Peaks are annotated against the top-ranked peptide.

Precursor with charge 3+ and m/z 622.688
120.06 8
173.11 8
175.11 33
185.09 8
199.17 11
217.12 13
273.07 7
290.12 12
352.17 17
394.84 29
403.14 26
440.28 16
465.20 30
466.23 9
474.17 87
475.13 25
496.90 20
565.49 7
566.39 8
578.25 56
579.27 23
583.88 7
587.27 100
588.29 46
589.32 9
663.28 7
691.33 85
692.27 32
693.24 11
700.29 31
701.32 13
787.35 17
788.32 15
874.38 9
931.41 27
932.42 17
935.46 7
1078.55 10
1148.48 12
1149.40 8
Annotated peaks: y5 = 587.27 | y4 = 474.17 | b6 = 691.33 | b5 = 578.25 | y1 = 175.11 | b6 isotope = 692.27 | y6 = 700.29 | b4 = 465.20 | b7++ = 394.84 | y9 = 931.41 | y3 = 403.14 | y4 isotope = 475.13 | b5 isotope = 579.27 | b9++ = 496.90 | y7 = 787.35 | y9 isotope = 932.42 | b3 = 352.17 | b11-H2O = 1148.48 | y2 = 290.12 | y10 = 1078.55 | y8 = 874.38 | imm. F = 120.06 | b11-H2O isotope = 1149.40 | y2-NH3 = 273.07 | a6 = 663.28 | b8 = 935.46 | b11++ = 583.88
Match: DVHLLLPFGSSLIAIDR, near certain
Mods: none | Elemental formula: C86H140N22O24 | Calculated monoisotopic mass: 1865.0411 Da | Explained intensity: 81% | Backbone bonds with an ion: 14 of 16 | Neutral mass: 1865.042 Da | Residues whose order the peaks leave open: D1-H3

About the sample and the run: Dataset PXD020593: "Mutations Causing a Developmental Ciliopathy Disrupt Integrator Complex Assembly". Species in the dataset: Drosophila melanogaster and Homo sapiens. Conditions of this sample: strain: S2. Protease used: trypsin. The data come from Orbitrap Fusion. Fragment masses are of low resolution, good to about 0.5 m/z.